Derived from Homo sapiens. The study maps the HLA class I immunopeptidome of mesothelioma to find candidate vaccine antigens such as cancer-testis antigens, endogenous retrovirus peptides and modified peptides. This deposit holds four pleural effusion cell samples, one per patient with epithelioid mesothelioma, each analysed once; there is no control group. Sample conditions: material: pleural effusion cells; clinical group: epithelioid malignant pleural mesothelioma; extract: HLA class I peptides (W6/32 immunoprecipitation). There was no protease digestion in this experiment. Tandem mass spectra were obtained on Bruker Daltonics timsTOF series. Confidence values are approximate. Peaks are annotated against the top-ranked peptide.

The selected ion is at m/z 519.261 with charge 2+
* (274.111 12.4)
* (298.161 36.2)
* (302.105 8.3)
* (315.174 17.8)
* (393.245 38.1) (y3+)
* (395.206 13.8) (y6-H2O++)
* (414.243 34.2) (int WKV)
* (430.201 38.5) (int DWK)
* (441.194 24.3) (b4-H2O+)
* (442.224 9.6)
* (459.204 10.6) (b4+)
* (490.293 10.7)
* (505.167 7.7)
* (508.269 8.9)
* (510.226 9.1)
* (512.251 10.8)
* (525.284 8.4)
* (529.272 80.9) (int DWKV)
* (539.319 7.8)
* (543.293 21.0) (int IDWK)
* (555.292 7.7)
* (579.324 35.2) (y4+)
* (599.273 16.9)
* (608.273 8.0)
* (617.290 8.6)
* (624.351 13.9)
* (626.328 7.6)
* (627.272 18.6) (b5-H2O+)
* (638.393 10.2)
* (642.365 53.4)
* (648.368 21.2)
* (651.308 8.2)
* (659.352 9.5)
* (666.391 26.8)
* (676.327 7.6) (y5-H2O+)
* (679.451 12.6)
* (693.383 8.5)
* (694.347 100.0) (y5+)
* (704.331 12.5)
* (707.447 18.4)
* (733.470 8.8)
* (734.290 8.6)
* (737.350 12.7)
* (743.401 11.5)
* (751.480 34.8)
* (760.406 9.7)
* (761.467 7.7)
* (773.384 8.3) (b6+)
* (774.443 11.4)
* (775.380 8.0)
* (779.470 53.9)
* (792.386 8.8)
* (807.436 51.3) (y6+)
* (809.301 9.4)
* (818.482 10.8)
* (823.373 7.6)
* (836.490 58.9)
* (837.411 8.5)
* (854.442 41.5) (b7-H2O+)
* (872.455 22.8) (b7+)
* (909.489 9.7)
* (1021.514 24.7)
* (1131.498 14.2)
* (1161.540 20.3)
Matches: {"ETIDWKVF": 0.99}
PTMs: none
Monoisotopic mass: 1036.5229 Da
Explained intensity: 43%
Bonds covered: 6 of 7
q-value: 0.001
Source protein: HLA class II histocompatibility antigen gamma chain (CD74, P04233)
Location: 174-181
Organism: Homo sapiens
Measured neutral mass: 1036.507 Da